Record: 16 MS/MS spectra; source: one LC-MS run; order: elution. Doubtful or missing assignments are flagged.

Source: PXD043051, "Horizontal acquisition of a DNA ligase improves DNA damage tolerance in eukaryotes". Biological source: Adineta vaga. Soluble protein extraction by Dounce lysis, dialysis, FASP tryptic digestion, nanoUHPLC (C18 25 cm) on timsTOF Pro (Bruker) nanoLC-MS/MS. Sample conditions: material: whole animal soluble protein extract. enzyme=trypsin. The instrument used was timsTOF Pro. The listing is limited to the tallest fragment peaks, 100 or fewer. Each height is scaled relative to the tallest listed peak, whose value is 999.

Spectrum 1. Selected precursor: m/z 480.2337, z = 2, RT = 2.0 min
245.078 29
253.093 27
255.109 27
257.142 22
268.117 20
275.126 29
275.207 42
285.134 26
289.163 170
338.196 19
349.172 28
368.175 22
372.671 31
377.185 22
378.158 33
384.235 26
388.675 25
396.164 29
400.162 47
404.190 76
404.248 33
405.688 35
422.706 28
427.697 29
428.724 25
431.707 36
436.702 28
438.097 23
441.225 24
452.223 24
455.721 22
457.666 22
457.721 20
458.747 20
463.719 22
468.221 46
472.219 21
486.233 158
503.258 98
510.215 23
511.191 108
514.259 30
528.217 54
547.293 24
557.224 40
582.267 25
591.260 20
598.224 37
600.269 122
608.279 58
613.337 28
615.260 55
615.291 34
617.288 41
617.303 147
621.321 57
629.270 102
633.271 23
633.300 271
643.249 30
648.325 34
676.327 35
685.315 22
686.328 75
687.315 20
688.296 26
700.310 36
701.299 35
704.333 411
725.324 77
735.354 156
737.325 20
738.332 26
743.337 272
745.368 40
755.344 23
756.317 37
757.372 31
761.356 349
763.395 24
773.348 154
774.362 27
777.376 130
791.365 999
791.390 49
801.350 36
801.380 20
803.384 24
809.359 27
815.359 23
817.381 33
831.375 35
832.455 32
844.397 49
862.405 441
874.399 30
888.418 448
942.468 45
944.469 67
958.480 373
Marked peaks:
mz,ion
289.163,y(2)
404.190,y(3)
503.258,y(4)
617.303,y(5)
704.333,y(6)
791.365,y(7)
888.418,y(8)
486.233,y(4)-NH3
600.269,y(5)-NH3
686.328,y(6)-H2O
773.348,y(7)-H2O
Likeliest peptide: APSSNVDNR - 99%
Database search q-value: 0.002

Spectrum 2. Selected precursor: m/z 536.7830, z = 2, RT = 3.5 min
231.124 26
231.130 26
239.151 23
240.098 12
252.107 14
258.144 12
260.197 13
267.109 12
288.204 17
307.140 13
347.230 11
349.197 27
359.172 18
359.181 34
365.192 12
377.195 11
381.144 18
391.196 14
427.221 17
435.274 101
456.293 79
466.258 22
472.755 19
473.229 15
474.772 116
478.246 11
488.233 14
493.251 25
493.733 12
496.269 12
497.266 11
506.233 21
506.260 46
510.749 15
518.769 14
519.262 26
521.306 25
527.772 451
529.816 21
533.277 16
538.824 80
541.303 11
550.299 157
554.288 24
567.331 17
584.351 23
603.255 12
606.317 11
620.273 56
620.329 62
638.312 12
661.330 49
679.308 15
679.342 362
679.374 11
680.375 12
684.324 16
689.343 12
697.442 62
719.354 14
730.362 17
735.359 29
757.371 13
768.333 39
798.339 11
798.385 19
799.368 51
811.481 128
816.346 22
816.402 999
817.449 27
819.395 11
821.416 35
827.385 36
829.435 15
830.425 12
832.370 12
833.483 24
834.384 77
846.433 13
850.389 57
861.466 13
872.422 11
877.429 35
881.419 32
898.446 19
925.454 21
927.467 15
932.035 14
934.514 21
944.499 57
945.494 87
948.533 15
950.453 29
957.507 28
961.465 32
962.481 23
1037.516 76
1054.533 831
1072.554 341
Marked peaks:
mz,ion
288.204,y(2)
435.274,y(3)
550.299,y(4)
679.342,y(5)
816.402,y(6)
944.499,y(7)
472.755,y(7)++
898.446,b(7)
533.277,y(4)-NH3
661.330,y(5)-H2O
798.385,y(6)-H2O
799.368,y(6)-NH3
927.467,y(7)-NH3
239.151,b(2)-H2O
377.195,b(3)-NH3
506.233,b(4)-NH3
620.273,b(5)-H2O
768.333,b(6)-NH3
881.419,b(7)-NH3
527.772,precursor-H2O++
1072.554,precursor
267.109,internal HE
Likeliest peptide: QKHEDFIR - 99%
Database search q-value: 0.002

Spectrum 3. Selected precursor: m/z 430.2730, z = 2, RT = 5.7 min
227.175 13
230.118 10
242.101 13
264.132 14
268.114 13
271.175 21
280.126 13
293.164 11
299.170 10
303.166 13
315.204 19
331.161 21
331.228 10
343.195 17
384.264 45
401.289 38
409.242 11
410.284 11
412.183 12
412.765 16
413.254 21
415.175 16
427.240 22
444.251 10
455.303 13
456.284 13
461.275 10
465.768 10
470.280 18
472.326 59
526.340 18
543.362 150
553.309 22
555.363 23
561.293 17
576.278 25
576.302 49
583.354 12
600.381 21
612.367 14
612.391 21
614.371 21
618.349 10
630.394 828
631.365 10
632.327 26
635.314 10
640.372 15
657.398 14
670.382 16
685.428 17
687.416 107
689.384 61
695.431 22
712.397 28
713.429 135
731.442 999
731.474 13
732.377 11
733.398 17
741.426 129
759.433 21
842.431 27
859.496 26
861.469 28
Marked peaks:
mz,ion
401.289,y(3)
472.326,y(4)
543.362,y(5)
630.394,y(6)
731.442,y(7)
685.428,b(7)
271.175,y(2)-NH3
384.264,y(3)-NH3
455.303,y(4)-NH3
526.340,y(5)-NH3
612.391,y(6)-H2O
713.429,y(7)-H2O
299.170,b(3)-H2O
227.175,internal LL
331.161,internal TSAA
Likeliest peptide: KTSAALLR - 98%
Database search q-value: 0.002

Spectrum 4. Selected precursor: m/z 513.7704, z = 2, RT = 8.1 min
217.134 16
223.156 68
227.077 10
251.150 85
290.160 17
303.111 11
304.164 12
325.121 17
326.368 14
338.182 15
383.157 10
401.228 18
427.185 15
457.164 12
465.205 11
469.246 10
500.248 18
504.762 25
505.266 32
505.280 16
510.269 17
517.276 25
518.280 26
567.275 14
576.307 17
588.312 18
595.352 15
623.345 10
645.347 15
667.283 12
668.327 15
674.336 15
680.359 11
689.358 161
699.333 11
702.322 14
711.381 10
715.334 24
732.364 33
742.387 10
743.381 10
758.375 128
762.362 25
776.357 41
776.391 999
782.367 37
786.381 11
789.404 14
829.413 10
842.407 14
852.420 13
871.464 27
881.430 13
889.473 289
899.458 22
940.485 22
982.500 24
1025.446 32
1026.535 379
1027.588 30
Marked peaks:
mz,ion
304.164,y(2)
689.358,y(6)
776.391,y(7)
889.473,y(8)
251.150,b(2)
338.182,b(3)
852.420,b(8)
758.375,y(7)-H2O
871.464,y(8)-H2O
223.156,a(2)
504.762,precursor-H2O++
1026.535,precursor
505.266,precursor-H2O++ 13C
Likeliest peptide: HLSSIANER - 75%

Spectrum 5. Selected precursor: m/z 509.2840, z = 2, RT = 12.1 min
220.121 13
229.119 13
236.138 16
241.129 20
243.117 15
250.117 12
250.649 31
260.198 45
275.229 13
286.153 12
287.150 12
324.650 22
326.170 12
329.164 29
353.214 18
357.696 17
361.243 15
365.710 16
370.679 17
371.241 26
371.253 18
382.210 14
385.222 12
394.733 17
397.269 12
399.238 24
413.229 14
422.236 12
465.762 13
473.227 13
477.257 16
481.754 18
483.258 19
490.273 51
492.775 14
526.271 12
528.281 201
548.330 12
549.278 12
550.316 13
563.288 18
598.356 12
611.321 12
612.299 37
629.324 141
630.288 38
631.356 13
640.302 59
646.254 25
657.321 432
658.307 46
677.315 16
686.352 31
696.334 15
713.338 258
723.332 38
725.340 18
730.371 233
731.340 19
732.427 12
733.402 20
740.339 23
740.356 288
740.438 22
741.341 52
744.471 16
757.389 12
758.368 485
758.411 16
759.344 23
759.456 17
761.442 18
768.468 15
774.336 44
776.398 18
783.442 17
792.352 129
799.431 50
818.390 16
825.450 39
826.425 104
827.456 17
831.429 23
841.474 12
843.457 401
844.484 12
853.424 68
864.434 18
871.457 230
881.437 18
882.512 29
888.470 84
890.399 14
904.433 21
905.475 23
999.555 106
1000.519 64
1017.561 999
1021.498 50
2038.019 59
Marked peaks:
mz,ion
260.198,y(2)
361.243,y(3)
732.427,y(6)
286.153,b(2)
399.238,b(3)
528.281,b(4)
657.321,b(5)
329.164,b(5)++
758.368,b(6)
871.457,b(7)
843.457,y(7)-H2O
382.210,b(3)-NH3
640.302,b(5)-NH3
740.356,b(6)-H2O
741.341,b(6)-NH3
370.679,b(6)-H2O++
371.241,a(3)
629.324,a(5)
730.371,a(6)
1017.561,precursor
473.227,internal LEET
Likeliest peptide: RELEETLK - 85%
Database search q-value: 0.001

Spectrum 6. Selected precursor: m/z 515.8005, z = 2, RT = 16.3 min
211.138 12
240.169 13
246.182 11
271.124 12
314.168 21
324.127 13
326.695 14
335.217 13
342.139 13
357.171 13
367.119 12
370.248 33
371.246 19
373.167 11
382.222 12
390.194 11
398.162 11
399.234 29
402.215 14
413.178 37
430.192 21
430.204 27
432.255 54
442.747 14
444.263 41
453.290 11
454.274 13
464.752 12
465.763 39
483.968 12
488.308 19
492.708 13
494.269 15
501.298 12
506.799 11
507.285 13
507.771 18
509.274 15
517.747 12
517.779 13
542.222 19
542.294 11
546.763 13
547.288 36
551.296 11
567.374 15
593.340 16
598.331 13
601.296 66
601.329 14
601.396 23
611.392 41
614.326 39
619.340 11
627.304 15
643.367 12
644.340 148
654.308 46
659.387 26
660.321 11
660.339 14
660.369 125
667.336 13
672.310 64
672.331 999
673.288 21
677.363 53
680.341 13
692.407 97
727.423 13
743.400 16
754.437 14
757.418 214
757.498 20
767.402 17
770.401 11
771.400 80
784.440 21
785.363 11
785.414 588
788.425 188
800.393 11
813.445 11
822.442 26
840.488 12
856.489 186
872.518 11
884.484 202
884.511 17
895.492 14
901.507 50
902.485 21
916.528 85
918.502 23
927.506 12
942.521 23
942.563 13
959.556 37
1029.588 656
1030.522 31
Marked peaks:
mz,ion
246.182,y(2)
488.308,y(4)
601.396,y(5)
757.498,y(6)
872.518,y(7)
959.556,y(8)
430.204,b(4)
672.331,b(6)
785.414,b(7)
884.484,b(8)
442.747,b(8)++
370.248,y(6)-H2O++
942.521,y(8)-NH3
413.178,b(4)-NH3
767.402,b(7)-H2O
644.340,a(6)
757.418,a(7)
856.489,a(8)
506.799,precursor-H2O++
507.285,precursor-NH3++
399.234,internal RIE
Likeliest peptide: ASDRIEIVK - 98%
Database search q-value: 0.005

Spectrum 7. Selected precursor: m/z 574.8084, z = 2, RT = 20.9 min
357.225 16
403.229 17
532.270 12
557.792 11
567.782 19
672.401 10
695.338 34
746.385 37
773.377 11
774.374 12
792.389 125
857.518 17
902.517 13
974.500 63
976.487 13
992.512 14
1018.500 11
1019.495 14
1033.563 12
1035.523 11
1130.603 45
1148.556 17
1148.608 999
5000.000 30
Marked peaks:
mz,ion
403.229,y(3)
532.270,y(4)
695.338,y(5)
792.389,y(6)
1035.523,y(8)
357.225,b(3)
746.385,b(6)
974.500,b(8)
774.374,y(6)-H2O
1018.500,y(8)-NH3
1148.608,precursor
Likeliest peptide: LSRPYELDR - 99%
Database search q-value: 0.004

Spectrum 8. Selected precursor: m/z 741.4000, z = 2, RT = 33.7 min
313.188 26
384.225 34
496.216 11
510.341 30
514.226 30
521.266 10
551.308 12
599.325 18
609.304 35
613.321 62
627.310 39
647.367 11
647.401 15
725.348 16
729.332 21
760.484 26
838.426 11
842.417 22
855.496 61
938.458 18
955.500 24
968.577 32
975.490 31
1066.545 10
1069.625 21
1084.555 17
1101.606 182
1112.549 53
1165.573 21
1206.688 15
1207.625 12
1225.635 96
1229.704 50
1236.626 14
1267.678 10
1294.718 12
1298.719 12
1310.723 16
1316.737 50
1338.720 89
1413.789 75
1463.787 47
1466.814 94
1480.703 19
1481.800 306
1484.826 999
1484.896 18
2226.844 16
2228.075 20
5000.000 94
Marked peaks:
mz,ion
855.496,y(8)
647.367,y(12)++
627.310,b(6)
938.458,b(9)
1165.573,b(11)
1236.626,b(12)
609.304,b(6)-H2O
1481.800,precursor
Likeliest peptide: TSTHTVPVDVQAVK - 75%

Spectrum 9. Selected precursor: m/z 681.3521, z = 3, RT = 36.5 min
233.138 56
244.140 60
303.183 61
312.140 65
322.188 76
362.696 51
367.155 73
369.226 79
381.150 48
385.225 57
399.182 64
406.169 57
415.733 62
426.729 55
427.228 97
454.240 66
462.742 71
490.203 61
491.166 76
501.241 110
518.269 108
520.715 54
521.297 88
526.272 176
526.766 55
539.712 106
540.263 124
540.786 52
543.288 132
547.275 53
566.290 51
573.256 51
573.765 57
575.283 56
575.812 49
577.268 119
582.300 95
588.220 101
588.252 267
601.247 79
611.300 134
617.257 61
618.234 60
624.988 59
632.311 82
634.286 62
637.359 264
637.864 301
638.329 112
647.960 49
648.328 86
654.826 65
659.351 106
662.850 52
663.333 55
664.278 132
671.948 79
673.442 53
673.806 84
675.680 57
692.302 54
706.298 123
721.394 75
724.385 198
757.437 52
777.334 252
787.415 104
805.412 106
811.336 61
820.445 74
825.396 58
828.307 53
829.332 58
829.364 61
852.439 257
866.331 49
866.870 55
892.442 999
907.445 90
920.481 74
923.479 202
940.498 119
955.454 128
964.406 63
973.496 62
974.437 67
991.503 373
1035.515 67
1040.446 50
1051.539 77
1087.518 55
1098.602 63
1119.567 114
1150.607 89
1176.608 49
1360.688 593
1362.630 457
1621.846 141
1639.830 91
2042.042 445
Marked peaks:
mz,ion
923.479,y(9)
1051.539,y(10)
526.272,y(10)++
1150.607,y(11)
575.812,y(11)++
805.412,y(15)++
632.311,b(5)
892.442,b(7)
991.503,b(8)
1119.567,b(9)
973.496,b(8)-H2O
675.680,precursor-NH3+++
2042.042,precursor
Likeliest peptide: ERFAQM[Oxidation]IVQELFGSVSGK - 50%

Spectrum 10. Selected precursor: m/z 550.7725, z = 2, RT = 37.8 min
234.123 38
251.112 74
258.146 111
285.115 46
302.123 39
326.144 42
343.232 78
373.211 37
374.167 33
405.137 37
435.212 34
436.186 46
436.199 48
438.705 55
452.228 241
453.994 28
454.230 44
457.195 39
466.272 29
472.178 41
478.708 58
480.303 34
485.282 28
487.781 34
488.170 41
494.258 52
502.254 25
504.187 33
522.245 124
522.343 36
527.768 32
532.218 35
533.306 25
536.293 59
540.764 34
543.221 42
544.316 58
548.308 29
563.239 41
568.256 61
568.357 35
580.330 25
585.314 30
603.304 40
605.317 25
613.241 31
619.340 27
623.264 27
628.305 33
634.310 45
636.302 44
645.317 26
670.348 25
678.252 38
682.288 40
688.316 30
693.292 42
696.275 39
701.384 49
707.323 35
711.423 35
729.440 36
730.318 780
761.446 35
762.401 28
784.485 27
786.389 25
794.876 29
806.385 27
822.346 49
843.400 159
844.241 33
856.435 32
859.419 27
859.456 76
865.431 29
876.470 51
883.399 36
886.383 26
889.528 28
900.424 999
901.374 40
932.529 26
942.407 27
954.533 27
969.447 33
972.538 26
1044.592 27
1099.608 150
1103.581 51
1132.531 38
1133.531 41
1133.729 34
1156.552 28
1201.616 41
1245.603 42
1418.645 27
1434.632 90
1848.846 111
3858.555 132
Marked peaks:
mz,ion
452.228,y(3)
730.318,y(5)
843.400,y(6)
900.424,y(7)
258.146,b(3)
883.399,y(7)-NH3
Likeliest peptide: SLGIYDNYR - 70%

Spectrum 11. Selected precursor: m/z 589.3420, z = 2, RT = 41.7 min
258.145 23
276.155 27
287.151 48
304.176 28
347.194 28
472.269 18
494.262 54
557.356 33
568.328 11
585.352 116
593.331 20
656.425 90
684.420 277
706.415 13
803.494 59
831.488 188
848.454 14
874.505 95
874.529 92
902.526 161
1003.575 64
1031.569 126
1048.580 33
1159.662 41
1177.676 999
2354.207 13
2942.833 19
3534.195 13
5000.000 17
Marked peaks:
mz,ion
593.331,y(5)
706.415,y(6)
874.505,y(8)
304.176,b(2)
472.269,b(4)
585.352,b(5)
1031.569,b(9)
287.151,b(2)-NH3
568.328,b(5)-NH3
557.356,a(5)
1003.575,a(9)
1177.676,precursor
Likeliest peptide: FRPALIFADK - 90%
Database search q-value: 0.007

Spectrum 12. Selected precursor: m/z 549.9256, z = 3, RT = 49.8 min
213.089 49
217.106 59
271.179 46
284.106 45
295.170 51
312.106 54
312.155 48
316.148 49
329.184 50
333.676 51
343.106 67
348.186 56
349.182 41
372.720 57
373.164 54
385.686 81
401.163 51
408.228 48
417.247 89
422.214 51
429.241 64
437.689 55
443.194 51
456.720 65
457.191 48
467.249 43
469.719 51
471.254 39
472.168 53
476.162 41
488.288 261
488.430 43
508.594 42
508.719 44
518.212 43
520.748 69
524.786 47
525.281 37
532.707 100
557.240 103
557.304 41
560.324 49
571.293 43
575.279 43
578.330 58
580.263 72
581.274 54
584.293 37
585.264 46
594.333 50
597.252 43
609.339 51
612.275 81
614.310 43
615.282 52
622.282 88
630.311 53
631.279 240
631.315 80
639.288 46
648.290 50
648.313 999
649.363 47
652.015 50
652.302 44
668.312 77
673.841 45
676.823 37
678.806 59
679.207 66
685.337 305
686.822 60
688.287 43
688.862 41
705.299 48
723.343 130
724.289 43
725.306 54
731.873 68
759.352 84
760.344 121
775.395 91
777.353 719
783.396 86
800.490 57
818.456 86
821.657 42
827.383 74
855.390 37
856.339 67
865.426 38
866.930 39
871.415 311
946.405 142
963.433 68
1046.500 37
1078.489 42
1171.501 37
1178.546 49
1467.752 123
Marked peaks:
mz,ion
417.247,y(3)
488.288,y(4)
648.313,y(5)
777.353,y(6)
963.433,y(7)
760.344,y(12)++
571.293,b(5)
685.337,b(6)
871.415,b(7)
271.179,y(2)-NH3
471.254,y(4)-NH3
630.311,y(5)-H2O
631.279,y(5)-NH3
316.148,y(5)-NH3++
759.352,y(6)-H2O
946.405,y(7)-NH3
580.263,y(9)-NH3++
668.312,b(6)-NH3
213.089,internal PD
312.155,internal PDV
443.194,internal MPDV
476.162,internal WEC[Carbamidomethyl]
612.275,internal PDVNW
Likeliest peptide: KMPDVNWEC[Carbamidomethyl]AELR - 98%
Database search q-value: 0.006

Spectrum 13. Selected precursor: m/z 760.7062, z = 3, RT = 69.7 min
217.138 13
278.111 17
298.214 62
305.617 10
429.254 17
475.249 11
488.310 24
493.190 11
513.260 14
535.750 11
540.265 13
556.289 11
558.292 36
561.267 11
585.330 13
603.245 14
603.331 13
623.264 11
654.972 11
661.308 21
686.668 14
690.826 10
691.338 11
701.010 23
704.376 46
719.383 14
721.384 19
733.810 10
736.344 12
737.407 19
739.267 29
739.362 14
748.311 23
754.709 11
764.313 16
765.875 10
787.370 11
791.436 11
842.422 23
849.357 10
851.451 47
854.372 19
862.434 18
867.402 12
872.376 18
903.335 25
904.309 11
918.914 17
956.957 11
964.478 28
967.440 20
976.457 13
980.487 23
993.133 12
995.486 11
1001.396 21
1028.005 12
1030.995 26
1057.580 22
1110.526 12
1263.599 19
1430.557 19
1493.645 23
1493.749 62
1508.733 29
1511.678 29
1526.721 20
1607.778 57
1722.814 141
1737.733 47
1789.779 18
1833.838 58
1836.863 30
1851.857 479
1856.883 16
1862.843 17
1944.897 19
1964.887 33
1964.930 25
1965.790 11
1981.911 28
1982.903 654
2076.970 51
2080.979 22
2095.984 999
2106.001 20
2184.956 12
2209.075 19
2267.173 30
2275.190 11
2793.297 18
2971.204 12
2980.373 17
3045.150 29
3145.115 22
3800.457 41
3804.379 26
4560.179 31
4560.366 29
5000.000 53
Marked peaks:
mz,ion
488.310,y(4)
603.331,y(5)
704.376,y(6)
851.451,y(7)
980.487,y(8)
690.826,y(11)++
1493.749,y(12)
1722.814,y(14)
1851.857,y(15)
1982.903,y(16)
2095.984,y(17)
2209.075,y(18)
298.214,b(3)
429.254,b(4)
558.292,b(5)
787.370,b(7)
585.330,y(5)-H2O
1833.838,y(15)-H2O
1964.887,y(16)-H2O
754.709,precursor-H2O+++
493.190,internal EFTD
Likeliest peptide: AILMENDIRDEEFTDEVIK - 95%
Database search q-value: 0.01

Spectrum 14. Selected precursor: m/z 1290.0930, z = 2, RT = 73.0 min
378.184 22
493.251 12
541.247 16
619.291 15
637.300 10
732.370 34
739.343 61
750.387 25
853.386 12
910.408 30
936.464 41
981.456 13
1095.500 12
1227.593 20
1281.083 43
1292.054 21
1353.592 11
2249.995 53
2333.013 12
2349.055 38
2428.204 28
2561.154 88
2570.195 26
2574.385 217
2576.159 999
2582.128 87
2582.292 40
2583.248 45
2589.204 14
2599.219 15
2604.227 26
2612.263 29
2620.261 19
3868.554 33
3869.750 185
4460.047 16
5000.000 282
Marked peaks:
mz,ion
378.184,y(3)
541.247,y(4)
739.343,y(6)
853.386,y(7)
910.408,y(8)
1281.083,precursor-H2O++
Likeliest peptide: TVIYGSIWYQGEANSGNPTYAC[Carbamidomethyl]K - 60%

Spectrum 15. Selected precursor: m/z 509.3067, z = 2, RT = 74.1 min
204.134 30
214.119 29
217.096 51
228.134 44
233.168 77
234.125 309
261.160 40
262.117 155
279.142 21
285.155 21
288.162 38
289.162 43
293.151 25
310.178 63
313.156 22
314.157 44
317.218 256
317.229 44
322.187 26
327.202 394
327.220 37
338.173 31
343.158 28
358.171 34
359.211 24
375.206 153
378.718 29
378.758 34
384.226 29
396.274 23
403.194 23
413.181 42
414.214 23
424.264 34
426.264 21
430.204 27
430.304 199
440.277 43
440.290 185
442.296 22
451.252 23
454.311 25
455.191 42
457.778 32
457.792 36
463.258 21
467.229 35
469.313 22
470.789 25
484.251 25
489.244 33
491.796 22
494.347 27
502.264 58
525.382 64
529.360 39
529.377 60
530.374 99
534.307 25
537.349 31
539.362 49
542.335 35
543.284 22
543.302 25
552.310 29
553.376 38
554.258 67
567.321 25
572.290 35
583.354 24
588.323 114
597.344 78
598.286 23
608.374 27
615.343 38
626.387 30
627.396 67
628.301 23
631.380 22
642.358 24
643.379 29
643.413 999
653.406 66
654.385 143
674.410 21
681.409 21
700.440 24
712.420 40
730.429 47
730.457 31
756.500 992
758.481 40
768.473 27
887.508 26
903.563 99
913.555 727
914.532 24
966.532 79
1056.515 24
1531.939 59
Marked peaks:
mz,ion
204.134,y(2)
317.218,y(3)
430.304,y(4)
529.377,y(5)
643.413,y(6)
756.500,y(7)
378.758,y(7)++
903.563,y(8)
262.117,b(2)
375.206,b(3)
489.244,b(4)
588.323,b(5)
626.387,y(6)-NH3
358.171,b(3)-NH3
234.125,a(2)
214.119,internal NV
228.134,internal IN
233.168,internal FI-CO
261.160,internal FI
327.202,internal INV
440.290,internal INVL
Likeliest peptide: NFINVLLGK - 95%
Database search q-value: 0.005

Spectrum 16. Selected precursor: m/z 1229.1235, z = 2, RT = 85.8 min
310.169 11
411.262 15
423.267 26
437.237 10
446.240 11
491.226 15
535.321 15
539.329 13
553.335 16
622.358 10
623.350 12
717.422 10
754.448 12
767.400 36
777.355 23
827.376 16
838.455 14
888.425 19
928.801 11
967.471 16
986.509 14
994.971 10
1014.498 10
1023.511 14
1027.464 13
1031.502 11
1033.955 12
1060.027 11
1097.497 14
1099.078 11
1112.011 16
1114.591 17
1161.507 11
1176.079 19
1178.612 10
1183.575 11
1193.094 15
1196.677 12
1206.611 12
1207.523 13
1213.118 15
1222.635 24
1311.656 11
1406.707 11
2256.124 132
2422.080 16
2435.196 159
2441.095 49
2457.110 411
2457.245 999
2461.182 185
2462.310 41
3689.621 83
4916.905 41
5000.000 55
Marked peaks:
mz,ion
423.267,y(3)
411.262,b(4)
539.329,b(5)
1196.677,b(11)
622.358,b(6)-H2O
623.350,b(6)-NH3
Likeliest peptide: SLPIQTIGLC[Carbamidomethyl]LYESESNEIYK - 60%